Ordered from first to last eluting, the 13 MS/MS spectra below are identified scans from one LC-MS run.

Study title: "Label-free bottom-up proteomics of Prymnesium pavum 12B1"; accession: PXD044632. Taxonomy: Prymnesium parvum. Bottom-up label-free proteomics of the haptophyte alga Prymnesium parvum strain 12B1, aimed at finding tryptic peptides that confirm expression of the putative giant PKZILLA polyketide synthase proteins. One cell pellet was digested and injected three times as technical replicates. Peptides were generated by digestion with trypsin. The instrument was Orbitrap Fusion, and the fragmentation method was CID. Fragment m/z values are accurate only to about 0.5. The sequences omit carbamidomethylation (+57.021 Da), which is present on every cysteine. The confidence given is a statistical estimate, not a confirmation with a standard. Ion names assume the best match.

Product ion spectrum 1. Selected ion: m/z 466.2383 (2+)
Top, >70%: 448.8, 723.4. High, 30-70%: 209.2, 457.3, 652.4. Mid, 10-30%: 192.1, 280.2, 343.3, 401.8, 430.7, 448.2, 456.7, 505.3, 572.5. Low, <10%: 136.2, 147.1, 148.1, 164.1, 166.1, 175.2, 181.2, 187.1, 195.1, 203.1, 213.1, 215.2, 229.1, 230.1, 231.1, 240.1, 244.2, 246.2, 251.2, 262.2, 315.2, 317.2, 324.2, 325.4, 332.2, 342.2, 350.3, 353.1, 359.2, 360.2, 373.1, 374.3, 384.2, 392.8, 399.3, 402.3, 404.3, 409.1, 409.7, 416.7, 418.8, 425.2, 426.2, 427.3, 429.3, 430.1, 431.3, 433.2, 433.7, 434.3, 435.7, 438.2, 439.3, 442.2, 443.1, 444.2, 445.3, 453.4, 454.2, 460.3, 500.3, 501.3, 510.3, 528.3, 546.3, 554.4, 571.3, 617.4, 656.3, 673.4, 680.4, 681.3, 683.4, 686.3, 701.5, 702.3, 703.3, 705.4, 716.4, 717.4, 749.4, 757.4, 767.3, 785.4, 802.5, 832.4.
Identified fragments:
  175.2 y1 +R
  404.3 y4 +SAA
  505.3 y5 +T
  652.4 y6 +F
  723.4 y7 +A
  430.7 y8++ +H
  209.2 b2 +AH
  280.2 b3 +A
  427.3 b4 +F
  528.3 b5 +T
  757.4 b8 +SAA
  192.1 b2-NH3
  262.2 b3-H2O
  181.2 a2
  399.3 a4
  457.3 precursor-H2O++
Assignment: AHAFTSAAR
Match confidence: 0.99
Calculated mass: 930.4672 Da | Organism: Prymnesium parvum

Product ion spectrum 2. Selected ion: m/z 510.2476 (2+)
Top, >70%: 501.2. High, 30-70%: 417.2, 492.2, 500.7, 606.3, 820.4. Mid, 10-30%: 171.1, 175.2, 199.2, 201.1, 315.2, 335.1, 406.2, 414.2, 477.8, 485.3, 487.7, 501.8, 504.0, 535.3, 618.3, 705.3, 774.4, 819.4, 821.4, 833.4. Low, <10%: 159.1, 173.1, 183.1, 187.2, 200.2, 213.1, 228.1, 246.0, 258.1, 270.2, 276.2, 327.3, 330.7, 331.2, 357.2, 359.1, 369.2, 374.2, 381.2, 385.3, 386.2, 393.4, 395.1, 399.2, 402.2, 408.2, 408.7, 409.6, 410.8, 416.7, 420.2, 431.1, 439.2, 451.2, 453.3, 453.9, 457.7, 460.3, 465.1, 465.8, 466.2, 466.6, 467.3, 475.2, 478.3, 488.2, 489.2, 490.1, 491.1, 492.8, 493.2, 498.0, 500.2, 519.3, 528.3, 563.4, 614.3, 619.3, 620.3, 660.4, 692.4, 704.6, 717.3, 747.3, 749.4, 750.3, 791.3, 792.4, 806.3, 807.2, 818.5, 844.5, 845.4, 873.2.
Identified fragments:
  175.2 y1 +R
  335.1 y2 +C
  406.2 y3 +A
  535.3 y4 +E
  606.3 y5 +A
  705.3 y6 +V
  833.4 y7 +Q
  417.2 y7++
  187.2 b2 +SV
  315.2 b3 +Q
  414.2 b4 +V
  485.3 b5 +A
  614.3 b6 +E
  845.4 b8 +AC
  159.1 a2
  501.2 precursor-H2O++
Assignment: SVQVAEACR
Match confidence: 0.99
Calculated mass: 1018.4866 Da | Organism: Prymnesium parvum

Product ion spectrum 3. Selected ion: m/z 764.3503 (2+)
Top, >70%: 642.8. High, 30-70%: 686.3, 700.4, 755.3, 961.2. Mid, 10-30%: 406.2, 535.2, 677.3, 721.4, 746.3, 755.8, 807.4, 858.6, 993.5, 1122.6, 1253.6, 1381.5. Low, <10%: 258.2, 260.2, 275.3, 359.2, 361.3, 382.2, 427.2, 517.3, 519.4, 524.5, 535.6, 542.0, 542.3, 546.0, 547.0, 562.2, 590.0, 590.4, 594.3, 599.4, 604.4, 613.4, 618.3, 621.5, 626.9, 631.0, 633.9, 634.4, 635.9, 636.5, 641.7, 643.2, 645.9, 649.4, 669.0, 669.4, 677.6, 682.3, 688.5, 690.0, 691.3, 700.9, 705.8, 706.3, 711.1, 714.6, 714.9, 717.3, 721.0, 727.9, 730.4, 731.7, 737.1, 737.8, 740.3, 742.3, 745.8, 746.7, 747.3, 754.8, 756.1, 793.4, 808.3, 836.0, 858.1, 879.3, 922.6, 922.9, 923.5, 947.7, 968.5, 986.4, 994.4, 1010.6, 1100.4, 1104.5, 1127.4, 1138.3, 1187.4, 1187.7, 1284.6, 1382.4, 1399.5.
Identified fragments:
  275.3 y2 +QK
  406.2 y3 +M
  535.2 y4 +E
  721.4 y5 +W
  858.6 y6 +H
  1187.7 y9 +SNQ
  1284.6 y10 +P
  642.8 y10++
  686.3 y11++ +S
  542.3 b6
  807.4 b8 +QH
  993.5 b9 +W
  1122.6 b10 +E
  1253.6 b11 +M
  1381.5 b12 +Q
  258.2 y2-NH3
  517.3 y4-H2O
  968.5 y7-H2O
  633.9 y10-H2O++
  677.3 y11-H2O++
  1104.5 b10-H2O
  755.3 precursor-H2O++
  808.3 b8 isotope
  994.4 b9 isotope
  1382.4 b12 isotope
Assignment: VGSPSNQHWEMQK
Match confidence: 0.99
Calculated mass: 1526.6936 Da

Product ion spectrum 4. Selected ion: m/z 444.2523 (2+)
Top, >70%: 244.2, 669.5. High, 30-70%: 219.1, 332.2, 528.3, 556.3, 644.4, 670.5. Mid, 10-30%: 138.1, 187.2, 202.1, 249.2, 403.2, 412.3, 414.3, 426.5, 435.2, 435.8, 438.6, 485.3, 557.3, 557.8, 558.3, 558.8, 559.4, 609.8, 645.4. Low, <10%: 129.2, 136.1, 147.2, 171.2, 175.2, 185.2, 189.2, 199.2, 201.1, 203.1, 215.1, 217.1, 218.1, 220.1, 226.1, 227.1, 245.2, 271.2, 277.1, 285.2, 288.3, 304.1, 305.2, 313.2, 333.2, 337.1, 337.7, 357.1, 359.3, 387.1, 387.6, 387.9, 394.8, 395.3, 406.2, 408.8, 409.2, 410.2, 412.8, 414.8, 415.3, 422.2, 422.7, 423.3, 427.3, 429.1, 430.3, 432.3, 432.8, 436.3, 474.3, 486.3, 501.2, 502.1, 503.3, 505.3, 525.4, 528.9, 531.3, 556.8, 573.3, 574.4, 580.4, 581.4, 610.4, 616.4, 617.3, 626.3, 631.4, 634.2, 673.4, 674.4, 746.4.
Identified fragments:
  147.2 y1 +K
  244.2 y2 +P
  414.3 y4 +GI
  485.3 y5 +A
  556.3 y6 +A
  669.5 y7 +L
  408.8 y8++ +M[Oxidation]
  219.1 b2 +AM[Oxidation]
  332.2 b3 +L
  403.2 b4 +A
  474.3 b5 +A
  531.3 b6 +G
  644.4 b7 +I
  129.2 y1-H2O
  226.1 y2-H2O
  201.1 b2-H2O
  626.3 b7-H2O
  435.2 precursor-H2O++
  486.3 y5 isotope
  645.4 b7 isotope
  670.5 y7 isotope
Assignment: AM[Oxidation]LAAGIPK
Match confidence: 0.99
Calculated mass: 886.4946 Da | Organism: Prymnesium parvum

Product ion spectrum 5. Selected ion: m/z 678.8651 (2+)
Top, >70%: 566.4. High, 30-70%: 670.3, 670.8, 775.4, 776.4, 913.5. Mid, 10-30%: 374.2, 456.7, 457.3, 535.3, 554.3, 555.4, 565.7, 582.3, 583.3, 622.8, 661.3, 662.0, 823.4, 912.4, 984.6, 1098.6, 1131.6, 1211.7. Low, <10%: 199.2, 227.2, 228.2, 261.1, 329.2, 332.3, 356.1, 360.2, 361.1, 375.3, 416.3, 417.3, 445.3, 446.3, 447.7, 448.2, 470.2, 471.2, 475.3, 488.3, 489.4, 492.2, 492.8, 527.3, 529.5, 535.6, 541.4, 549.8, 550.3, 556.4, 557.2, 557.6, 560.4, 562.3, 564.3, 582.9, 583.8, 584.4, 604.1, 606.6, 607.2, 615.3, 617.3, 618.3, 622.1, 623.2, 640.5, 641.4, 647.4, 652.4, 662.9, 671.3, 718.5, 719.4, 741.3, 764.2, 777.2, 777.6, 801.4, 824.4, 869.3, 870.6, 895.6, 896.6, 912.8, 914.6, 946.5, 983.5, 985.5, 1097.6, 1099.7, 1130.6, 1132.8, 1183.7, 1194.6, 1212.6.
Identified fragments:
  488.3 y4
  617.3 y5 +E
  775.4 y7 +GT
  912.4 y8 +H
  456.7 y8++
  1130.6 y10 +FA
  565.7 y10++
  622.8 y11++ +I
  227.2 b2 +LI
  445.3 b4 +FA
  582.3 b5 +H
  1097.6 b10
  470.2 y4-H2O
  564.3 b5-H2O
  199.2 a2
  417.3 a4
  554.3 a5
  374.2 y3 or b3
  983.5 y9 or b9
  670.3 precursor-H2O++
  670.8 precursor-NH3++
Assignment: LIFAHGTENNLK
Match confidence: 0.99
Calculated mass: 1355.7197 Da | Organism: Prymnesium parvum

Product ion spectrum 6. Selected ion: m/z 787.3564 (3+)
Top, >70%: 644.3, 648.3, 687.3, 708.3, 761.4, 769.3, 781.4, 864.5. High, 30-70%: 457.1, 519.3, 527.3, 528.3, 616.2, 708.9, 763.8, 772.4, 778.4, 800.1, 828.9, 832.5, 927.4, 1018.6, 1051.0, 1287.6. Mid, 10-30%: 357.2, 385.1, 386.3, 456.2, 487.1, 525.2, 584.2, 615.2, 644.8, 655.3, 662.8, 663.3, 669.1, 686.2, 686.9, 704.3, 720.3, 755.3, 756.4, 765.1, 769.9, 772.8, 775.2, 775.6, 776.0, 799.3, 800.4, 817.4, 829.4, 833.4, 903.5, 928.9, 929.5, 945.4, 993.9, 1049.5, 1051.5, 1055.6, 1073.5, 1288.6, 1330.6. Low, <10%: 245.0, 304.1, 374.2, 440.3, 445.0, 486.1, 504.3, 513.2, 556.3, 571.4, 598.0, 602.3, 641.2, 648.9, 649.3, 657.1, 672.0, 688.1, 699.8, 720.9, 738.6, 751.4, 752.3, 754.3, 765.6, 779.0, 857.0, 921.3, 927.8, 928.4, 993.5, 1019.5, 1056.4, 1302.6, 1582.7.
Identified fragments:
  304.1 y2 +ER
  519.3 y4 +NT
  648.3 y5 +E
  761.4 y6 +I
  832.5 y7 +A
  903.5 y8 +A
  1018.6 y9 +D
  1287.6 y12 +PGD
  644.3 y12++
  708.3 y13++ +K
  772.4 y14++ +Q
  828.9 y15++ +L
  864.5 y16++ +A
  928.9 y17++ +E
  993.5 y18++ +E
  1051.0 y19++ +D
  504.3 b4
  704.3 b6 +EA
  817.4 b7 +L
  945.4 b8 +Q
  1073.5 b9 +K
  672.0 b12++ +PGD
  765.1 b14++ +DA
  800.4 b15++ +A
  857.0 b16++ +I
  921.3 b17++ +E
  357.2 b3-H2O
  486.1 b4-H2O
  615.2 b5-H2O
  686.2 b6-H2O
  799.3 b7-H2O
  720.3 b13-H2O++
  1582.7 b15-NH3
  662.8 b12-H2O++ or y18+++
  781.4 precursor-H2O+++
  833.4 y7 isotope
  1019.5 y9 isotope
  1288.6 y12 isotope
Assignment: QMDEEALQKPGDDAAIENTER
Match confidence: 0.99
Calculated mass: 2359.0598 Da | Organism: Prymnesium parvum

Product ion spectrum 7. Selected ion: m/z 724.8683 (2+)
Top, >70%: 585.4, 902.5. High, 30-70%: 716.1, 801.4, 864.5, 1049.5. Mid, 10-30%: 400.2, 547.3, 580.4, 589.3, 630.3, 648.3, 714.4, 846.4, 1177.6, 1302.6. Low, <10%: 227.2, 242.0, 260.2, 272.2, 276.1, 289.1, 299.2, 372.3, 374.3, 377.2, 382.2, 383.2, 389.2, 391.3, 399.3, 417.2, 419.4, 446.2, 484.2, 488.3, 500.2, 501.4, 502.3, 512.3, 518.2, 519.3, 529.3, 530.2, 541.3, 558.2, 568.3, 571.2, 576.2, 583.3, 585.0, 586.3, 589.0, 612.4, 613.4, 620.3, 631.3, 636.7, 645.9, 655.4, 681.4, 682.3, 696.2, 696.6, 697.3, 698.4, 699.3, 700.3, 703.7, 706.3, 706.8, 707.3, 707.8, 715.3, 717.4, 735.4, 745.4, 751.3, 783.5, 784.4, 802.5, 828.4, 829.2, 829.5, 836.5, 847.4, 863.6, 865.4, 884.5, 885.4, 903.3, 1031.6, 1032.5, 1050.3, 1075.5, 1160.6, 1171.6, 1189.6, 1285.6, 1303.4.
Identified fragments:
  260.2 y2 +IK
  374.3 y3 +N
  585.4 y5 +PN
  714.4 y6 +E
  801.4 y7 +S
  902.5 y8 +T
  1049.5 y9 +F
  1177.6 y10 +Q
  589.3 y10++
  645.9 y11++ +I
  272.2 b3 +TGI
  400.2 b4 +Q
  547.3 b5 +F
  648.3 b6 +T
  735.4 b7 +S
  864.5 b8 +E
  1189.6 b11 +PNN
  1302.6 b12 +I
  568.3 y5-NH3
  884.5 y8-H2O
  1031.6 y9-H2O
  1160.6 y10-NH3
  580.4 y10-H2O++
  382.2 b4-H2O
  529.3 b5-H2O
  630.3 b6-H2O
  717.4 b7-H2O
  846.4 b8-H2O
  519.3 a5
  620.3 a6
  707.3 a7
  716.1 precursor-H2O++
  586.3 y5 isotope
  715.3 y6 isotope
  802.5 y7 isotope
  865.4 b8 isotope
  1303.4 b12 isotope
Assignment: TGIQFTSEPNNIK
Match confidence: 0.99
Calculated mass: 1447.7307 Da | Organism: Prymnesium parvum

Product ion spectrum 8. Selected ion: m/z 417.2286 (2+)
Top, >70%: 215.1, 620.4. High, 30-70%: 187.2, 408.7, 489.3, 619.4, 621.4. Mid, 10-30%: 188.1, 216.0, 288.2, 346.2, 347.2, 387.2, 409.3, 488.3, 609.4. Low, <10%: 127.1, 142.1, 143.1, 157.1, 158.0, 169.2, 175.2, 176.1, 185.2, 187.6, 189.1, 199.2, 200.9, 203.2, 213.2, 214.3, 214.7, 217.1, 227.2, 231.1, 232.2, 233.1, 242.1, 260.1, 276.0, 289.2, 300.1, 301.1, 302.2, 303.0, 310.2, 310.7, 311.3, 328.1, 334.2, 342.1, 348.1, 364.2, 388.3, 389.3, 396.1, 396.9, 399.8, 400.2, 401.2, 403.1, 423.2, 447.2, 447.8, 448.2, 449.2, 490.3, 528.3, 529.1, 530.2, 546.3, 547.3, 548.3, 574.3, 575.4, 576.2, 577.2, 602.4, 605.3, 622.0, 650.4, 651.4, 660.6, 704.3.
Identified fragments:
  175.2 y1 +R
  288.2 y2 +L
  387.2 y3 +V
  488.3 y4 +T
  619.4 y5 +M
  310.2 y5++
  215.1 b2 +DV
  346.2 b3 +M
  447.2 b4 +T
  602.4 y5-NH3
  528.3 b5-H2O
  187.2 a2
  408.7 precursor-H2O++
Assignment: DVMTVLR
Match confidence: 0.99
Calculated mass: 832.4477 Da | Organism: Prymnesium parvum

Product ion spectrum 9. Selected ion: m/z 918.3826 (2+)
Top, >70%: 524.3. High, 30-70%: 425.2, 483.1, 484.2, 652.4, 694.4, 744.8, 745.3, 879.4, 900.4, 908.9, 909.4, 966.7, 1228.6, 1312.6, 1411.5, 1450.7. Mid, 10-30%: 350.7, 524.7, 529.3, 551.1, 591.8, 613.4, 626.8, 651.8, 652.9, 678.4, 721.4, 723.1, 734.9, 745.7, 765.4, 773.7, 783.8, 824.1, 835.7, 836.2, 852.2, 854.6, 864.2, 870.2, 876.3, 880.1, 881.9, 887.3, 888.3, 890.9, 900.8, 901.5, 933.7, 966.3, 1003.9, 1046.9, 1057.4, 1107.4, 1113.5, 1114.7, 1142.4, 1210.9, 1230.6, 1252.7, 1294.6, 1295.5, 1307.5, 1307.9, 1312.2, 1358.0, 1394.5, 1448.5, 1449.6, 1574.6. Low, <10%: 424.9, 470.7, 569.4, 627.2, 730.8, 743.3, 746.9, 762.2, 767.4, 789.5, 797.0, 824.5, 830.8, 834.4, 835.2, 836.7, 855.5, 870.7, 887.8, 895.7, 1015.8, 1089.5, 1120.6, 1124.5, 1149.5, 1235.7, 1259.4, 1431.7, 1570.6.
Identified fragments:
  425.2 y3 +YSR
  524.3 y4 +V
  694.4 y6 +GI
  765.4 y7 +A
  879.4 y8 +N
  966.7 y9 +S
  1113.5 y10 +F
  1228.6 y11 +D
  723.1 b6
  870.2 b7 +F
  1142.4 b10 +SNA
  1312.6 b12 +GI
  1411.5 b13 +V
  1574.6 b14 +Y
  852.2 b7-H2O
  1124.5 b10-H2O
  1295.5 b12-NH3
  909.4 precursor-H2O++
Assignment: GCCTEDFSNAGIVYSR
Match confidence: 0.99
Calculated mass: 1834.7614 Da | Organism: Prymnesium parvum

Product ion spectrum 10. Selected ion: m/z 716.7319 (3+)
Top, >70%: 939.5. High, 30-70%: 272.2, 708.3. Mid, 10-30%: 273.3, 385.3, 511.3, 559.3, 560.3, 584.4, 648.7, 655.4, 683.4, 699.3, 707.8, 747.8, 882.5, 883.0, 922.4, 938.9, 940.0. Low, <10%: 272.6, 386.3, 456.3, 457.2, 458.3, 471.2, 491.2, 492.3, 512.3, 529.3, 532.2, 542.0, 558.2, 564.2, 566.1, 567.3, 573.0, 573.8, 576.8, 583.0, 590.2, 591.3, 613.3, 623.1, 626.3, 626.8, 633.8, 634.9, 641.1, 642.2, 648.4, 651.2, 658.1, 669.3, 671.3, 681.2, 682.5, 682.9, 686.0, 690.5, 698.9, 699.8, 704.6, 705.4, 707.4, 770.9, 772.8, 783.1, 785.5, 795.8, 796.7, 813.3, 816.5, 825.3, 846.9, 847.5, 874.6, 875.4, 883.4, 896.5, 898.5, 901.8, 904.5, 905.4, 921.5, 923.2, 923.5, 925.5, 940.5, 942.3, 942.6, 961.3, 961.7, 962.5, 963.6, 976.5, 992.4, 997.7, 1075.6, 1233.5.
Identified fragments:
  272.2 y2 +PR
  385.3 y3 +L
  456.3 y4 +A
  584.4 y5 +Q
  655.4 y6 +A
  583.0 y11++
  683.4 b14++
  747.8 b15++ +E
  882.5 b18++ +AQA
  939.5 b19++ +L
  386.3 y3 isotope
Assignment: VPVRPSYGGAPAVLEAQALPR
Match confidence: 0.99
Calculated mass: 2147.1851 Da | Organism: Prymnesium parvum

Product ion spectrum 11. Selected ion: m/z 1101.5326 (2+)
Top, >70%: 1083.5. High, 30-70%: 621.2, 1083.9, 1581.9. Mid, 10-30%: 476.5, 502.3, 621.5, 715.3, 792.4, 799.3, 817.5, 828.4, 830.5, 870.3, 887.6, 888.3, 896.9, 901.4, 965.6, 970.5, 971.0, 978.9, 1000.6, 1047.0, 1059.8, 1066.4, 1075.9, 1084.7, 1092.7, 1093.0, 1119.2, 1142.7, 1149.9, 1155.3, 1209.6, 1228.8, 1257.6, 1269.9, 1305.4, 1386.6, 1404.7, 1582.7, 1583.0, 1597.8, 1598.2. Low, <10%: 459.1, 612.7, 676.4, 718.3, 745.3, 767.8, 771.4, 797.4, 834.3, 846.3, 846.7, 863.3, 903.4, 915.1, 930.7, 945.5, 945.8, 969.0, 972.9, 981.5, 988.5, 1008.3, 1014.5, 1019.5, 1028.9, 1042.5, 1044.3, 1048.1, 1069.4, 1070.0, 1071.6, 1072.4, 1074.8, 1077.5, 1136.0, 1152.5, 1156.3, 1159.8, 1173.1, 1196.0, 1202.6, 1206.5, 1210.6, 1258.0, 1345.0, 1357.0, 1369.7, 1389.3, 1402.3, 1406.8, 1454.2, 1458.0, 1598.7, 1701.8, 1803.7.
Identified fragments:
  502.3 y4
  745.3 y7 +GAD
  887.6 y9 +AA
  1000.6 y10 +L
  1071.6 y11 +A
  1142.7 y12 +A
  1257.6 y13 +D
  1357.0 y14 +V
  1581.9 y17 +PGA
  621.2 b5
  718.3 b6 +P
  846.3 b8 +GA
  945.5 b9 +V
  1202.6 b12 +DAA
  1386.6 b14 +LA
  799.3 y8-NH3
  828.4 b8-H2O
  1042.5 b10-H2O
  1369.7 b14-NH3
  1092.7 precursor-H2O++
  1582.7 y17 isotope
Assignment: FDDKDPGAVDAALAAGADINQK
Match confidence: 0.99
Calculated mass: 2201.0600 Da | Organism: Prymnesium parvum

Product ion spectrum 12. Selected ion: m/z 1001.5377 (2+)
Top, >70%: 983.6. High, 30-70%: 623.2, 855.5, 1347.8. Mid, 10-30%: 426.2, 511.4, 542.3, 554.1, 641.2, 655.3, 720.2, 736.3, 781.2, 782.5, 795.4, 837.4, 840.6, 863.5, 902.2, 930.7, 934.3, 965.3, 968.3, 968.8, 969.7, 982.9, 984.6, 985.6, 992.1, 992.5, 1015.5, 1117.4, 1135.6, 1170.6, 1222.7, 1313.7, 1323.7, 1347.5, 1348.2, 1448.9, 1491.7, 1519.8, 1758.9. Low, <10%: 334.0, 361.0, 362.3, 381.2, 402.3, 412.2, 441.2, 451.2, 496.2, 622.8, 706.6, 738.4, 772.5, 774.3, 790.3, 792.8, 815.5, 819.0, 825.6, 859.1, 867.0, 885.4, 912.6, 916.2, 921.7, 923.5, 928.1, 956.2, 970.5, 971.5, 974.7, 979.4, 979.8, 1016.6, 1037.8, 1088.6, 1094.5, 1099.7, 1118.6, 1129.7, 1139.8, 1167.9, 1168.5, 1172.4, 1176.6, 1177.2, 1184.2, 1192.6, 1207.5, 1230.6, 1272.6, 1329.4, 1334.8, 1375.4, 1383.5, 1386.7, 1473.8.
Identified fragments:
  511.4 y5
  772.5 y7 +CT
  885.4 y8 +I
  1135.6 y10 +HI
  1347.8 y12 +PD
  1448.9 y13 +T
  1519.8 y14 +A
  930.7 y18++
  554.1 b7
  655.3 b8 +T
  1230.6 b13
  1491.7 b15 +CT
  1758.9 b18 +PGL
  921.7 y18-H2O++
  1099.7 b12-H2O
  1473.8 b15-H2O
  992.5 precursor-H2O++
Assignment: AAIGGLATPDHIICTPGLPK
Match confidence: 0.99
Calculated mass: 2001.0717 Da | Organism: Prymnesium parvum

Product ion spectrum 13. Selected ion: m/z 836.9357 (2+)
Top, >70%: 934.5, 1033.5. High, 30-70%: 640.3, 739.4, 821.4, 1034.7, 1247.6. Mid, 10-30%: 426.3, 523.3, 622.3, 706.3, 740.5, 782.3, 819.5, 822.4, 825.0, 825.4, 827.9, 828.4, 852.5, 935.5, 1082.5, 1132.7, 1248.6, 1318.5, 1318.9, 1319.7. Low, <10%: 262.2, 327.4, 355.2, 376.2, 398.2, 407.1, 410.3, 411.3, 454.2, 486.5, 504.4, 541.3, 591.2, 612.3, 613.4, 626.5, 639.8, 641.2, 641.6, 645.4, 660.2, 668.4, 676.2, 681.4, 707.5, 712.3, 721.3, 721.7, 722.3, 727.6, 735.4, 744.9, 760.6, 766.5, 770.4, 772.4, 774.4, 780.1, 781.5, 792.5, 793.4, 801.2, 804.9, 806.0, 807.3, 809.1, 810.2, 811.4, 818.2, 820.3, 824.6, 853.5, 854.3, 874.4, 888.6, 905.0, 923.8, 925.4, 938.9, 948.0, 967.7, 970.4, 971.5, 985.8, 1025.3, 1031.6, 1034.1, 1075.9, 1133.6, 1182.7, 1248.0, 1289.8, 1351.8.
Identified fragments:
  262.2 y2 +SR
  504.4 y4 +EL
  591.2 y5 +S
  706.3 y6 +D
  821.4 y7 +D
  934.5 y8 +I
  1033.5 y9 +V
  1132.7 y10 +V
  1247.6 y11 +D
  744.9 y14++ +GLA
  355.2 b4
  426.3 b5 +A
  541.3 b6 +D
  640.3 b7 +V
  739.4 b8 +V
  852.5 b9 +I
  967.7 b10 +D
  1082.5 b11 +D
  523.3 b6-H2O
  622.3 b7-H2O
  398.2 a5
  824.6 a9
  827.9 precursor-H2O++
  641.2 b7 isotope
  707.5 y6 isotope
  740.5 b8 isotope
  822.4 y7 isotope
  853.5 b9 isotope
  935.5 y8 isotope
  1133.6 y10 isotope
Assignment: LAGLADVVIDDSELSR
Match confidence: 0.99
Calculated mass: 1671.8679 Da | Organism: Prymnesium parvum